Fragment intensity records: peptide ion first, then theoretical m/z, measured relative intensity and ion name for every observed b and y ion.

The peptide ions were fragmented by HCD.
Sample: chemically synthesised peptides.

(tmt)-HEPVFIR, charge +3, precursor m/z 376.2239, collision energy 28
175.12 20 y1
184.12 16 b1^2
218.14 2 y3^2
248.64 21 b2^2
288.20 14 y2
297.17 79 b3^2
316.20 27 y5^2
346.70 3 b4^2
367.23 89 b1
435.27 100 y3
496.27 59 b2
534.34 39 y4
593.32 2 b3
631.39 48 y5
692.39 3 b4
760.44 1 y6

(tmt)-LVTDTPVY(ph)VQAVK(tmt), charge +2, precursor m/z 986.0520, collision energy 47
343.25 100 b1
376.28 51 y1
442.32 40 b2
475.34 19 y2
543.37 15 b3
546.38 15 y3
658.40 70 b4
674.44 8 y4
759.45 21 b5
773.51 4 y5
856.50 3 b6
955.57 8 b7
1016.54 2 y6

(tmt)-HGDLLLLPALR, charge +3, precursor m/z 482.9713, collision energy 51
175.12 25 y1
184.12 14 b1^2
212.63 3 b2^2
228.65 2 y4^2
270.14 23 b3^2
288.20 4 y2
326.68 1 b4^2
359.24 8 y3
367.23 11 b1
424.25 6 b2
456.29 24 y4
539.28 100 b3
569.38 5 y5
652.36 17 b4
682.46 3 y6
765.45 3 b5

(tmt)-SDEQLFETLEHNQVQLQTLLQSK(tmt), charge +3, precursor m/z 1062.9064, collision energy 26
463.31 100 y2
591.37 100 y3
900.93 100 b13^2
950.47 100 b14^2

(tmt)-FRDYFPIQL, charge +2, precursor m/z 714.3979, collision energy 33
260.16 22 y2
373.24 1 y3
406.22 5 b4^2
470.30 18 y4
479.75 25 b5^2
528.28 75 b6^2
584.82 55 b7^2
617.37 5 y5
648.37 20 b3
648.85 100 b8^2
780.43 2 y6
811.43 4 b4
958.50 30 b5
1168.64 30 b7
1296.69 2 b8